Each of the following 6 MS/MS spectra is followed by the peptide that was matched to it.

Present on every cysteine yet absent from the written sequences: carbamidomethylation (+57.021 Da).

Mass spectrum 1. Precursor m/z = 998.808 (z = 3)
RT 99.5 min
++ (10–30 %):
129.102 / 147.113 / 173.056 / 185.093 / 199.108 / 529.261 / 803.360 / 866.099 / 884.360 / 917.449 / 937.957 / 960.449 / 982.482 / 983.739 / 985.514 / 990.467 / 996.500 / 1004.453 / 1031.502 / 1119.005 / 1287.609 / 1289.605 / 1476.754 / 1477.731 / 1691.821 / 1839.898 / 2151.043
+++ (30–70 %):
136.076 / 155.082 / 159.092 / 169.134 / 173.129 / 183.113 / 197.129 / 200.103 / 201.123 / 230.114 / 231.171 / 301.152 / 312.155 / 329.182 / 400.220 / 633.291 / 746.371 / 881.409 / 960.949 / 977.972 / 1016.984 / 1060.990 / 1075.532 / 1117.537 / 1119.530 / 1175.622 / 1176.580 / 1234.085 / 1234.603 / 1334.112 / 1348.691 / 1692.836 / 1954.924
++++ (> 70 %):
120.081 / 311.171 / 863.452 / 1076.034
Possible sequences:
#1 VTQAEDNSPVDFSQEISFHPDKYEIV 0.90
Share of listed intensity explained: 44%; Protein's organism: Trichoplusia ni
Fragment annotation: y2 at 231.17, y7 at 863.45, y10 at 1234.60, y12 at 1476.75, y14 at 1691.82, y18(2+) at 1075.53, b2 at 201.12, b3 at 329.18, b4 at 400.22, b5 at 529.26, b2-H2O at 183.11, b3-H2O at 311.17, b3-NH3 at 312.16, a2 at 173.13, internal TQA at 301.15, internal PDKYE at 633.29, internal PDKYEI at 746.37, imm F at 120.08, imm Y at 136.08, y18(2+) iso1 at 1076.03, y14 iso1 at 1692.84

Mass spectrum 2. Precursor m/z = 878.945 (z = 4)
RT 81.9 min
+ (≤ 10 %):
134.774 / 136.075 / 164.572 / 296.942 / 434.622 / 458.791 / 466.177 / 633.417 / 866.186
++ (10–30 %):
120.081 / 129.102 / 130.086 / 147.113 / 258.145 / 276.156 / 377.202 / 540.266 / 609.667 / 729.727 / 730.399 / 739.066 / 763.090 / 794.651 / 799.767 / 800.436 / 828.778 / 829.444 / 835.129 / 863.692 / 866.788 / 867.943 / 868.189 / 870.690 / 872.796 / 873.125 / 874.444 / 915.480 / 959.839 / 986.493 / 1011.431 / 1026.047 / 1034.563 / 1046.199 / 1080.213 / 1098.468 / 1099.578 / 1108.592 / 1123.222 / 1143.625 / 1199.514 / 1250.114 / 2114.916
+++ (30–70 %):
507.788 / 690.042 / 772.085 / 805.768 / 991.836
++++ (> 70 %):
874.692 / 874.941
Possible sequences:
#1 TTLVARRTDNLIREGEIEFVTSNQNDYTEK 0.90
Share of listed intensity explained: 68%; Protein's organism: Trichoplusia ni
Fragment annotation: y1 at 147.11, y2 at 276.16, y3 at 377.20, y4 at 540.27, y8 at 1011.43, y9 at 1098.47, y10 at 1199.51, y21(2+) at 1250.11, b9(2+) at 507.79, b18(2+) at 1034.56, b18(3+) at 690.04, b19(3+) at 739.07, b20(3+) at 772.09, b21(3+) at 805.77, b23(3+) at 872.80, b24(3+) at 915.48, b26(3+) at 991.84, b27(3+) at 1046.20, y1-H2O at 129.10, y1-NH3 at 130.09, y2-H2O at 258.15, b18-NH3(2+) at 1026.05, b19-NH3(2+) at 1099.58, precursor-H2O(4+) at 874.44, precursor-NH3(4+) at 874.69, imm F at 120.08, imm Y at 136.08, b23(3+) iso1 at 873.13, precursor-NH3(4+) iso1 at 874.94

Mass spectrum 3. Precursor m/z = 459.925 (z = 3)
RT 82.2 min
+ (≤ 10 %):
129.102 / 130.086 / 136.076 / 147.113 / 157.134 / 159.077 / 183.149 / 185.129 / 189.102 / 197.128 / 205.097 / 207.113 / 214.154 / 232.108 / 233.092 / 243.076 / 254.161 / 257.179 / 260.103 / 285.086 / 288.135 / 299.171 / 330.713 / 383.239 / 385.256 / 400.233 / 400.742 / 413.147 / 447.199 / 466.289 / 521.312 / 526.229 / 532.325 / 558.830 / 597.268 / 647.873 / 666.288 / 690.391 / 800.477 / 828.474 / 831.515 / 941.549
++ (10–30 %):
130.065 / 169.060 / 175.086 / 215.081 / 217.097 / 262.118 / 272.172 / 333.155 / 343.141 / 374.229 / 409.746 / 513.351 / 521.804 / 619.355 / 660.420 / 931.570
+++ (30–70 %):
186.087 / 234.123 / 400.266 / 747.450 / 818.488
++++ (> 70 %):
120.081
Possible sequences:
#1 NFGQIASFLPRK 0.99
Share of listed intensity explained: 73%; Protein's organism: Trichoplusia ni
Fragment annotation: y1 at 147.11, y3 at 400.27, y4 at 513.35, y4(2+) at 257.18, y5 at 660.42, y5(2+) at 330.71, y6 at 747.45, y6(2+) at 374.23, y7 at 818.49, y7(2+) at 409.75, y8 at 931.57, y8(2+) at 466.29, y10(2+) at 558.83, b2 at 262.12, b4 at 447.20, y1-H2O at 129.10, y1-NH3 at 130.09, y3-NH3 at 383.24, y7-H2O at 800.48, y7-H2O(2+) at 400.74, y9-H2O(2+) at 521.31, y9-NH3(2+) at 521.80, a2 at 234.12, internal IA-CO at 157.13, internal AS at 159.08, internal IA at 185.13, internal GQ at 186.09, internal FG at 205.10, internal PR at 254.16, internal GQI at 299.17, internal FGQ at 333.16, imm F at 120.08

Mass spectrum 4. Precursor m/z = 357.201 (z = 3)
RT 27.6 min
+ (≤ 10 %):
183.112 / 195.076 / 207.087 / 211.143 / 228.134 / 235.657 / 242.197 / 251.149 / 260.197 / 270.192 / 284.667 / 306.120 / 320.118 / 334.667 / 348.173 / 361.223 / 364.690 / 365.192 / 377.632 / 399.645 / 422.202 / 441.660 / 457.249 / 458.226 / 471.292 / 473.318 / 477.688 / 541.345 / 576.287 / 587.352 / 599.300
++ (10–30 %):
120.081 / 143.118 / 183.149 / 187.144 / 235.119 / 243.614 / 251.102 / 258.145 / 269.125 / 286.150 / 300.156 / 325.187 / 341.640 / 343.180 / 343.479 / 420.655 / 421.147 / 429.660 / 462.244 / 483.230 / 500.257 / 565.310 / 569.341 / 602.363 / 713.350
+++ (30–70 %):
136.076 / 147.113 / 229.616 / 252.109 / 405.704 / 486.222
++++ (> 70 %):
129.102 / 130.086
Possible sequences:
#1 HNPHLNPLK 0.99
Share of listed intensity explained: 44%; Protein's organism: Trichoplusia ni
Fragment annotation: y1 at 147.11, y2 at 260.20, y4 at 471.29, y6(2+) at 361.22, b2 at 252.11, b4 at 486.22, b4(2+) at 243.61, b5 at 599.30, b5(2+) at 300.16, b6 at 713.35, b7(2+) at 405.70, b8(2+) at 462.24, y1-H2O at 129.10, y1-NH3 at 130.09, b6-H2O(2+) at 348.17, a4 at 458.23, internal LNP at 325.19, internal HLN at 365.19

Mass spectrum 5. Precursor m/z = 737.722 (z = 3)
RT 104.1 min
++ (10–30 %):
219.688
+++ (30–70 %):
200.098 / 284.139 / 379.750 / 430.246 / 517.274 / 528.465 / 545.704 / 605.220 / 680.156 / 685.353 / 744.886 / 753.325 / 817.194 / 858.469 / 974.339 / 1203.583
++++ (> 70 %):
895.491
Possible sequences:
#1 KDVNEVPLITDEIDISPWK 0.90
Share of listed intensity explained: 52%; Protein's organism: Trichoplusia ni
Fragment annotation: y3 at 430.25, y4 at 517.27, y7 at 858.47, y10 at 1203.58, b6 at 685.35, b8 at 895.49, internal PW at 284.14

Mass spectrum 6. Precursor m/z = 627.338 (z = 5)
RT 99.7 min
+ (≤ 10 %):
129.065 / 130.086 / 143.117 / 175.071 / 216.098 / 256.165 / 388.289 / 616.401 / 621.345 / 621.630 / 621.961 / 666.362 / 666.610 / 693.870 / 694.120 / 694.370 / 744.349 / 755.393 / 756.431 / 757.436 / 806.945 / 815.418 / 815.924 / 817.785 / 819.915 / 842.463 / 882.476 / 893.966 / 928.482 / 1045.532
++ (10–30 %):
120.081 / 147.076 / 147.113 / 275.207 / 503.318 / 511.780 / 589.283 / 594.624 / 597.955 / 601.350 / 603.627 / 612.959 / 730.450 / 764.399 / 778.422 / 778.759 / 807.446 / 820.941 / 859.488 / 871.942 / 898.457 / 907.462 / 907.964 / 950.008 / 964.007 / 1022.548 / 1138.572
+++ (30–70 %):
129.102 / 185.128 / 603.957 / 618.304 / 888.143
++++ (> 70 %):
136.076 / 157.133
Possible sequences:
#1 ALASQPDSYERLARAIAPSIYENLDIKK 0.90
Share of listed intensity explained: 45%; Protein's organism: Trichoplusia ni
Fragment annotation: y1 at 147.11, y2 at 275.21, y3 at 388.29, y4 at 503.32, y5 at 616.40, y6 at 730.45, y7 at 859.49, y8 at 1022.55, y8(2+) at 511.78, y23(3+) at 888.14, b2 at 185.13, b3 at 256.17, b15(2+) at 815.42, y1-H2O at 129.10, y1-NH3 at 130.09, y7-NH3 at 842.46, a2 at 157.13, internal SQ at 216.10, imm Y at 136.08, b15(2+) iso1 at 815.92

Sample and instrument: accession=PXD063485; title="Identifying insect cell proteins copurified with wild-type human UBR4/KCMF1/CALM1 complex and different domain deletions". The sample originates from Trichoplusia ni. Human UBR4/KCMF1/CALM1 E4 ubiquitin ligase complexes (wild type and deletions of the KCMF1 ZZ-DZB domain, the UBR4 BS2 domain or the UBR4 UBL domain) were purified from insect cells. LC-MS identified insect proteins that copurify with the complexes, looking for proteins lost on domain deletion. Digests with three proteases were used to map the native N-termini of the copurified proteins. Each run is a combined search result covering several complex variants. Digest: trypsin. Instrument: Orbitrap Exploris 480 (fragmentation by HCD).